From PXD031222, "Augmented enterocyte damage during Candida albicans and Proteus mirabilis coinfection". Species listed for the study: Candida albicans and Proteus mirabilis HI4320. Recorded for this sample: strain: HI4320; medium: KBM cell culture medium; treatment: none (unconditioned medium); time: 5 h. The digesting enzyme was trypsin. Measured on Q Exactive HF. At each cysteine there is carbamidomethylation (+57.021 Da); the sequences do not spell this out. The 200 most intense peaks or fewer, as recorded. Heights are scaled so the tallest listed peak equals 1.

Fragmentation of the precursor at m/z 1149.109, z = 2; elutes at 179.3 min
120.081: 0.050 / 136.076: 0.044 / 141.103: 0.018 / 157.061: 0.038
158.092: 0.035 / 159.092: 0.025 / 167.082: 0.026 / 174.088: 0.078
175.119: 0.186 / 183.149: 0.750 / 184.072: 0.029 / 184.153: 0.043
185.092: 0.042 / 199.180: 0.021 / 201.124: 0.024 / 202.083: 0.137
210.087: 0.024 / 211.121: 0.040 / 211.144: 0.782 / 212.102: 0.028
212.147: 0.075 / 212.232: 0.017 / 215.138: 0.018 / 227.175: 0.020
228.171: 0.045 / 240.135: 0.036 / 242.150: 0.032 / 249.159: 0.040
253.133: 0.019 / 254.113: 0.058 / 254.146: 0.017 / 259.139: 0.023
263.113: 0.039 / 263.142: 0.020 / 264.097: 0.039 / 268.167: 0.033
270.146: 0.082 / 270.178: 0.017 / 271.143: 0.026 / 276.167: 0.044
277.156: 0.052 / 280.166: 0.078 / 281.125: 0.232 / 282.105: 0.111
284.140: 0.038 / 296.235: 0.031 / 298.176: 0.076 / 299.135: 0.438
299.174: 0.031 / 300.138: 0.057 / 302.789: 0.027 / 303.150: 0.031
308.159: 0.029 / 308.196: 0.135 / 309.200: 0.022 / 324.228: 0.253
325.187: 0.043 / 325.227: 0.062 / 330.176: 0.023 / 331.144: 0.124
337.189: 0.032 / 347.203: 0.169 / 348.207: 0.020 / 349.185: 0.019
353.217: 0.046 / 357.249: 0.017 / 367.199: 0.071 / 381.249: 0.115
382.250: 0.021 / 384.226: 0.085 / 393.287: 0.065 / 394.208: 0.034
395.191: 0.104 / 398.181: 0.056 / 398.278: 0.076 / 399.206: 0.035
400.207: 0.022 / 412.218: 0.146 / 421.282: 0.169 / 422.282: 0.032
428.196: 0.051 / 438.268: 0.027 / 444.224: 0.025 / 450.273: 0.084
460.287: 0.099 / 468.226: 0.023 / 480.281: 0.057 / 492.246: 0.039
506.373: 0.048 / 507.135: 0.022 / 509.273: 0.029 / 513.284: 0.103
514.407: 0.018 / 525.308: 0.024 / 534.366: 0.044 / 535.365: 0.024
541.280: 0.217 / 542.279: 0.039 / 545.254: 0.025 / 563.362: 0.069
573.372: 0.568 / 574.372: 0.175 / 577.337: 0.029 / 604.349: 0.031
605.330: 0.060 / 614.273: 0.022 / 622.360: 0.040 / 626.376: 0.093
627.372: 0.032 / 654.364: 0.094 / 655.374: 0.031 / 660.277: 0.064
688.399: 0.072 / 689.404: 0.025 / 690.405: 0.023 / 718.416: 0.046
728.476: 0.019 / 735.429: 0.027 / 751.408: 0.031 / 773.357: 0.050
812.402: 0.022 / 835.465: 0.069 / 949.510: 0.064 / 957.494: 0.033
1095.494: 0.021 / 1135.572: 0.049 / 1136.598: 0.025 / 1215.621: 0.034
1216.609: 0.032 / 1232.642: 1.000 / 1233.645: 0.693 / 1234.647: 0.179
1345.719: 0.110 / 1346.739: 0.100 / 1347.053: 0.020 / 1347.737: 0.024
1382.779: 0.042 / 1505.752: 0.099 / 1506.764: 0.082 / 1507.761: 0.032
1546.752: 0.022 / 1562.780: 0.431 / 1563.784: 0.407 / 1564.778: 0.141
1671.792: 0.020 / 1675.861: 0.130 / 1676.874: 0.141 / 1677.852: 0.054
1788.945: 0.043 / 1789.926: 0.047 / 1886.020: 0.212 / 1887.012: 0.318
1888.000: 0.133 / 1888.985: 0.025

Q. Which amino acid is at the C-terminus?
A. Arginine, symbol R.

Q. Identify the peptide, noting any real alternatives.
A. NSPLPLLGCIPWNFDLIATR 0.99

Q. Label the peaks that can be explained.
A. F immonium at 120.081 | y1-NH3 at 158.092 | W immonium at 159.092 | internal SP-H2O at 167.082 | a2 at 174.088 | y1 at 175.119 | internal PL-CO at 183.149 | b2-H2O at 184.072 | internal PL-CO iso1 at 184.153 | internal SP at 185.092 | internal LL-CO at 199.180 | b2 at 202.083 | internal PL at 211.144 | internal PL iso1 at 212.147 | internal LL at 227.175 | y2-NH3 at 259.139 | a3 at 271.143 | y2 at 276.167 | internal SPL-H2O at 280.166 | b3-H2O at 281.125 | b3-NH3 at 282.105 | internal PW at 284.140 | internal SPL at 298.176 | b3 at 299.135 | b3 iso1 at 300.138 | internal PLP at 308.196 | internal PLP iso1 at 309.200 | internal LPL at 324.228 | y3-NH3 at 330.176 | internal LGC at 331.144 | y3 at 347.203 | y3 iso1 at 348.207 | internal PLLG at 381.249 | internal PLLG iso1 at 382.250 | a4 at 384.226 | b4-H2O at 394.208 | b4-NH3 at 395.191 | internal PWN at 398.181 | b4 at 412.218 | internal PLPL at 421.282 | internal PLPL iso1 at 422.282 | internal GCIP at 428.196 | internal LLGC at 444.224 | y4 at 460.287 | b5-NH3 at 492.246 | b5 at 509.273 | internal PLPLL at 534.366 | internal PLPLL iso1 at 535.365 | internal PLLGC at 541.280 | internal PLLGC iso1 at 542.279 | internal PWNF at 545.254 | y5 at 573.372 | y5 iso1 at 574.372 | b6-H2O at 604.349 | b6-NH3 at 605.330 | b6 at 622.360 | internal PLLGCI at 654.364 | internal PWNFD at 660.277 | y6 at 688.399 | y6 iso1 at 689.404 | b7-NH3 at 718.416 | internal PWNFDL at 773.357 | y7 at 835.465 | y8 at 949.510 | y10-NH3 at 1215.621 | y10 at 1232.642 | y10 iso1 at 1233.645 | y10 iso2 at 1234.647 | y11 at 1345.719 | y12 at 1505.752 | y12 iso1 at 1506.764 | y12 iso2 at 1507.761 | y13 at 1562.780 | y13 iso1 at 1563.784 | y13 iso2 at 1564.778 | y14 at 1675.861 | y14 iso1 at 1676.874 | y15 at 1788.945 | y16 at 1886.020 | y16 iso1 at 1887.012 | y16 iso2 at 1888.000

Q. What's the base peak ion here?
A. That peak, m/z 1232.642, is y10: the last 10 residues (PWNFDLIATR), charge 1+.

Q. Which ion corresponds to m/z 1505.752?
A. mz=1505.752; ion=y12; description=the last 12 residues (CIPWNFDLIATR), charge 1+

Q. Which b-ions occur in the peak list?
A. b2, b3, b4, b5 and b6.

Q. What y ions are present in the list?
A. y1, y2, y3, y4, y5, y6, y7, y8, y10, y11, y12, y13, y14, y15 and y16.